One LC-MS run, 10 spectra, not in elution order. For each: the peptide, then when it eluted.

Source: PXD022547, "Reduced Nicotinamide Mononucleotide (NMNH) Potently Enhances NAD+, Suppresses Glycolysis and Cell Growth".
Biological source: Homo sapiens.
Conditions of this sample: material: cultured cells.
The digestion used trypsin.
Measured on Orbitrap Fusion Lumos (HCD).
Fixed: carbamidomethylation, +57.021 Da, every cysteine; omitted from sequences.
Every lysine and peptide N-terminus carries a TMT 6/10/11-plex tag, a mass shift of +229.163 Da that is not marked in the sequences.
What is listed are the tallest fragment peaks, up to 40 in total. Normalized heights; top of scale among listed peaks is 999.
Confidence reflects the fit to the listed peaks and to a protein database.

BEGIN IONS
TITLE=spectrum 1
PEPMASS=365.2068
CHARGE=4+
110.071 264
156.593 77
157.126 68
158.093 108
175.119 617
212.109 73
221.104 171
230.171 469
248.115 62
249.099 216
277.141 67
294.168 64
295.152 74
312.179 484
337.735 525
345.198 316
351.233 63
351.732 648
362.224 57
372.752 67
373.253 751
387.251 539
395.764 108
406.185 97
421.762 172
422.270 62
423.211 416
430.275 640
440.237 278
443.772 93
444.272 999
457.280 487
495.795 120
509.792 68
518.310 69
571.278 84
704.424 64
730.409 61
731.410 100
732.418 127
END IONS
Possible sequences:
1. DKANMQHR (prob. 0.99)
Peak labels:
  444.27 b4++
  351.73 b2++
  175.12 y1+
  387.25 b3++
  312.18 y2+
  230.17 intact tag
  423.21 y3-NH3+
  345.20 b1+
  440.24 y3+
  110.07 imm H
  158.09 y1-NH3+
  571.28 y4+
  156.59 y2++
  295.15 y2-NH3+
  212.11 y3-NH3++
  509.79 b5++
  294.17 y2-H2O+
Recorded at 17.8 min

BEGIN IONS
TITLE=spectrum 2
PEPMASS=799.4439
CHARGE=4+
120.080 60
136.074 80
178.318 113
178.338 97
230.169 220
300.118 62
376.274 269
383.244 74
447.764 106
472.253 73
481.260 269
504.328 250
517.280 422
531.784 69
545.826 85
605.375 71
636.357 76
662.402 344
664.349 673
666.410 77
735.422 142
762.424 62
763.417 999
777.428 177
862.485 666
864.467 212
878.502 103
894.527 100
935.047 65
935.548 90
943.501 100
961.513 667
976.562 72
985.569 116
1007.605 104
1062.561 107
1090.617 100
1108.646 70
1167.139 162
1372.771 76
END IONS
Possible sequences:
1. ATDFVVPGPGKVEITYTPSDGTQK (prob. 0.99)
Peak labels:
  763.42 b5+
  664.35 b4+
  961.51 y7+
  862.49 b6+
  517.28 b3+
  662.40 y4+
  481.26 y7++
  376.27 y1+
  504.33 y2+
  230.17 intact tag
  864.47 y6+
  777.43 y5+
  1167.14 y18++
  735.42 a5+
  985.57 b15++
  1062.56 y8+
  878.50 b13++
  943.50 y7-H2O+
  935.55 b14++ isotope
  136.07 imm Y
  666.41 int(PGPGK)
  636.36 a4+
  472.25 y7-H2O++
  976.56 b15-H2O++
  605.38 y3+
  531.78 y8++
  935.05 b14++
  300.12 int(PSD)
  120.08 imm F
Recorded at 72.7 min

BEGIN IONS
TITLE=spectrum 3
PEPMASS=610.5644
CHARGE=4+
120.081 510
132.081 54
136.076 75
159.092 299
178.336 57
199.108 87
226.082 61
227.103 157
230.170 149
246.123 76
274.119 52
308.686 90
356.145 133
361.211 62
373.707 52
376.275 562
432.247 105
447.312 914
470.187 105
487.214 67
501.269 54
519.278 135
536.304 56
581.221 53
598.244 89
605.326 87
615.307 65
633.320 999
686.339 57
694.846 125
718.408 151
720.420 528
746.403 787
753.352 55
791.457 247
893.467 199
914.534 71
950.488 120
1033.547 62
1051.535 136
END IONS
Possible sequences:
1. MASNIFGTPEENQASWAK (prob. 0.99)
Peak labels:
  633.32 b4+
  447.31 y2+
  746.40 b5+
  376.28 y1+
  720.42 y4+
  120.08 imm F
  159.09 imm W
  791.46 y5+
  893.47 b6+
  227.10 int(PE)
  718.41 a5+
  230.17 intact tag
  1051.54 b8+
  519.28 b3+
  356.15 int(PEE)
  694.85 y10++
  950.49 b7+
  470.19 int(PEEN)
  432.25 b2+
  308.69 y3-NH3++
  598.24 int(PEENQ)
  605.33 a4+
  199.11 int(TP)
  246.12 int(SW-CO)
  615.31 b4-H2O+
  1033.55 y7+
  361.21 b1+
  686.34 y10-NH3++
  501.27 b3-H2O+
  274.12 int(SW)
Recorded at 73.0 min

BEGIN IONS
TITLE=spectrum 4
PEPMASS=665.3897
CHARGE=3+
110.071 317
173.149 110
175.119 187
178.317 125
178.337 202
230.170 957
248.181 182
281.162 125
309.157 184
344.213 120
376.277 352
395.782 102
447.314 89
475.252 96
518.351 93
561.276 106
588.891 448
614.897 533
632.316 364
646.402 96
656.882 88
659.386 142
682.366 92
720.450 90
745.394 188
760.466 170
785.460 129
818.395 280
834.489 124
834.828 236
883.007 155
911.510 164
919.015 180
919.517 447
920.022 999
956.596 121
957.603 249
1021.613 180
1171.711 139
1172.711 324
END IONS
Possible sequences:
1. NMVEDSKTLAAK (prob. 0.99)
Peak labels:
  230.17 intact tag
  588.89 y7++
  376.28 y1+
  818.40 b5+
  760.47 y10++
  659.39 p-H2O+++
  344.21 b1+
  475.25 b2+
  646.40 y8++
  518.35 y3+
  682.37 b8++
  447.31 y2+
Recorded at 45.4 min

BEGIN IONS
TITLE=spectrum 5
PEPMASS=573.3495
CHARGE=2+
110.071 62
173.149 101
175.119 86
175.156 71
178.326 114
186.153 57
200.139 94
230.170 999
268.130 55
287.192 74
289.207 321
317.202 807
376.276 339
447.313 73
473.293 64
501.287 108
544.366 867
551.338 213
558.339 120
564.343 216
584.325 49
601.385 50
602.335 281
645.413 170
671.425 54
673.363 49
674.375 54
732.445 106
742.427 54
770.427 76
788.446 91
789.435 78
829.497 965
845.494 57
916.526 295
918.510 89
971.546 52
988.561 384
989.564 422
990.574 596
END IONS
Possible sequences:
1. SPSTPAK (prob. 0.99)
Peak labels:
  230.17 intact tag
  829.50 y6+
  544.37 y3+
  317.20 b1+
  376.28 y1+
  289.21 a1+
  602.34 b4+
  564.34 p-H2O++
  645.41 y4+
  501.29 b3+
  732.45 y5+
  770.43 b6+
  447.31 y2+
  473.29 a3+
  742.43 a6+
  584.33 b4-H2O+
Recorded at 25.2 min

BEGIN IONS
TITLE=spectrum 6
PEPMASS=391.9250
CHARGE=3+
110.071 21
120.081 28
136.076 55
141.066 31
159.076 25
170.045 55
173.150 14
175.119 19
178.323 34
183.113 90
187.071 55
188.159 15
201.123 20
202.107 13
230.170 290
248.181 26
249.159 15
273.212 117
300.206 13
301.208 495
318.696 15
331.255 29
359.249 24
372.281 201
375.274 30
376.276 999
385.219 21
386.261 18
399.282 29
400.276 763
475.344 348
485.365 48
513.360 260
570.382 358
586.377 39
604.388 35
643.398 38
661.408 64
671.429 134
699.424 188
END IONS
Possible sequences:
1. AVLGEVK (prob. 0.99)
Peak labels:
  376.28 y1+
  400.28 b2+
  301.21 b1+
  570.38 b4+
  475.34 y2+
  230.17 intact tag
  513.36 b3+
  372.28 a2+
  699.42 b5+
  671.43 a5+
  273.21 a1+
  661.41 y4+
  187.07 int(GE)
  485.37 a3+
  586.38 y3-H2O+
  643.40 y4-H2O+
  604.39 y3+
  159.08 int(GE-CO)
  359.25 y1-NH3+
Recorded at 43.0 min

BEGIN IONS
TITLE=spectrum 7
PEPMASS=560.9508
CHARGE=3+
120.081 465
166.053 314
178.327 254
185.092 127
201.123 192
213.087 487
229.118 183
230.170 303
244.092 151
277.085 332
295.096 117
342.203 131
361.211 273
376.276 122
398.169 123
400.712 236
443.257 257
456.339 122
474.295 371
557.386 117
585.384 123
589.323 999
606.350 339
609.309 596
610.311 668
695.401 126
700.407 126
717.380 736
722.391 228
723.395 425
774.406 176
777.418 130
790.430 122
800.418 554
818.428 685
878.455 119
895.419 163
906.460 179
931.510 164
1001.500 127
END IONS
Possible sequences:
1. MLDQTLLDLNEM(ox) (prob. 0.99)
Peak labels:
  589.32 b3+
  717.38 b4+
  818.43 b5+
  800.42 b5-H2O+
  474.30 b2+
  277.09 y2-H2O+
  166.05 y1+
  230.17 intact tag
  361.21 b1+
  931.51 b6+
  342.20 int(LLD)
  790.43 a5+
  295.10 y2+
Recorded at 96.6 min

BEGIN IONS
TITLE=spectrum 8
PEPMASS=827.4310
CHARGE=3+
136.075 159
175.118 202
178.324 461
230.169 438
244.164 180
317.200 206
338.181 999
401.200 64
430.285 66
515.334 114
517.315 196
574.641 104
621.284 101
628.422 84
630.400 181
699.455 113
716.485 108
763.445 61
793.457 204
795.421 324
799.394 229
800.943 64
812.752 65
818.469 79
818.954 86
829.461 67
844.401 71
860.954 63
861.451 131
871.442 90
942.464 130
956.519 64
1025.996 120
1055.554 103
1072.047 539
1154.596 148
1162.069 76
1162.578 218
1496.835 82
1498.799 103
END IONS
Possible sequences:
1. SISLYYTGEKGQNQDYR (prob. 0.99)
Peak labels:
  338.18 y2+
  1072.05 b15++
  230.17 intact tag
  317.20 b1+
  793.46 b5+
  175.12 y1+
  517.32 b3+
  630.40 b4+
  136.08 imm Y
  1026.00 y15++
  844.40 y12++
  829.46 b11++
  430.29 b2+
  800.94 b10++
  956.52 b6+
Recorded at 46.0 min

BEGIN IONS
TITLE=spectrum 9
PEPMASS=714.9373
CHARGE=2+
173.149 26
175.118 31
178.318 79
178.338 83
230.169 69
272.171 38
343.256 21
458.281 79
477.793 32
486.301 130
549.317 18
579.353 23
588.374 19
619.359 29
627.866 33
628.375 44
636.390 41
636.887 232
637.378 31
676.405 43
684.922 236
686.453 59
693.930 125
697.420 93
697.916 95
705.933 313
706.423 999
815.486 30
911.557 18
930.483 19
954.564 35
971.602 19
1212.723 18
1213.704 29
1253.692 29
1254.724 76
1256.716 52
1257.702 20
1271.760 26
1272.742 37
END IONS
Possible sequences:
1. IDREGKPR (prob. 0.98)
Peak labels:
  706.42 p-NH3++
  705.93 p-H2O++
  486.30 y6++
  458.28 b2+
  230.17 intact tag
  686.45 y4+
  272.17 y2+
  954.56 y6-NH3+
  477.79 y6-NH3++
  175.12 y1+
  815.49 y5+
  619.36 b7-NH3++
  579.35 b6++
  343.26 b1+
  971.60 y6+
Recorded at 22.1 min

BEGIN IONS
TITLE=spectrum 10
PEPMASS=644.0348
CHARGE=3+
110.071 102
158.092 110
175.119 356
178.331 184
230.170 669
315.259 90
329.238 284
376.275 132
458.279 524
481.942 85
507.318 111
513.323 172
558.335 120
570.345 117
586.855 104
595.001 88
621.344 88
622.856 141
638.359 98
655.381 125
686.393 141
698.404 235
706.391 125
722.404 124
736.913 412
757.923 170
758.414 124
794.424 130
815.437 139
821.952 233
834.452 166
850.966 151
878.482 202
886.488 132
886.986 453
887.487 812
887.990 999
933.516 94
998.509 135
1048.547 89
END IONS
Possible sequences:
1. LDYHKEQAAQLR (prob. 0.99)
Peak labels:
  230.17 intact tag
  458.28 b2+
  736.91 y10++
  175.12 y1+
  821.95 b10++
  757.92 b9++
  622.86 b6++
  686.39 y6+
  815.44 y7+
  794.42 y11++
  655.38 y9++
  722.40 b8++
  558.34 y5+
  158.09 y1-NH3+
  586.86 y8++
  110.07 imm H
  638.36 p-NH3+++
  315.26 a1+
  621.34 b3+
Recorded at 34.3 min